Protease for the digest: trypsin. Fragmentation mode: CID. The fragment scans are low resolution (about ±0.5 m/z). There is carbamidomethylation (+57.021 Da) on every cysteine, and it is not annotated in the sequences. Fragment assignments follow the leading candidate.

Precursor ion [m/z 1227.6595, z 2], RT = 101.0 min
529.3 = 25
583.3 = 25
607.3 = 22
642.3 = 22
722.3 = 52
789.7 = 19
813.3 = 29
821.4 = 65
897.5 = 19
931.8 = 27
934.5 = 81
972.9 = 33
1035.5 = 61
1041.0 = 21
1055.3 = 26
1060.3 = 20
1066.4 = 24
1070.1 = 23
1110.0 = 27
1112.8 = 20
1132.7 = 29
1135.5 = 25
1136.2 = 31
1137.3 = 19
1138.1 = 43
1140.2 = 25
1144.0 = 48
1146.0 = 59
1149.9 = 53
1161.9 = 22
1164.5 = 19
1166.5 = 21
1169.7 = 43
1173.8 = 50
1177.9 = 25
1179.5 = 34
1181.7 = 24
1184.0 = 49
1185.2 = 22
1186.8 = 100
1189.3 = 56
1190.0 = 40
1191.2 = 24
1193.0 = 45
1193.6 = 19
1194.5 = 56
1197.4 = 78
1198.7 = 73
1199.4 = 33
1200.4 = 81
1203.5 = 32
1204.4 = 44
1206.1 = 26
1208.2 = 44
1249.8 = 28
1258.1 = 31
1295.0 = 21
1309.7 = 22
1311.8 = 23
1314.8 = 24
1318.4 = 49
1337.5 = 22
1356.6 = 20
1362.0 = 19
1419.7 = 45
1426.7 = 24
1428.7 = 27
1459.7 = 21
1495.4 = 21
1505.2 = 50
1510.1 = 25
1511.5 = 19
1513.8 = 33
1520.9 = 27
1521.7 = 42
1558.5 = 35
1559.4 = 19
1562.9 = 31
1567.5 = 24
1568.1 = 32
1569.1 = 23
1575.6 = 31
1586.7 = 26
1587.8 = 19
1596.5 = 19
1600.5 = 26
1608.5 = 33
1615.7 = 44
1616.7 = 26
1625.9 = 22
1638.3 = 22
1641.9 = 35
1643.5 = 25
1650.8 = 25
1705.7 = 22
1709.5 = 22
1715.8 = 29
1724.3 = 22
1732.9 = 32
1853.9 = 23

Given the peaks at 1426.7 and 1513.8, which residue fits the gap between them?
They sit 87.1 apart, and that matches serine (S) (residue mass 87.0).

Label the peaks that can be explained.
b6-H2O = 583.3, y5 = 607.3, y6 = 722.3, b8 = 813.3, y7 = 821.4, y8 = 934.5, y9 = 1035.5, y10 = 1198.7, y11 = 1311.8, b13 = 1419.7, y12 = 1426.7, y13 = 1513.8, b14 = 1520.9, y14 = 1641.9, b16-NH3 = 1715.8, b16 = 1732.9, y16 = 1853.9

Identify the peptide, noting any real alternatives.
- ATSDLLLVQSDLYTLVDGYVIR, 0.99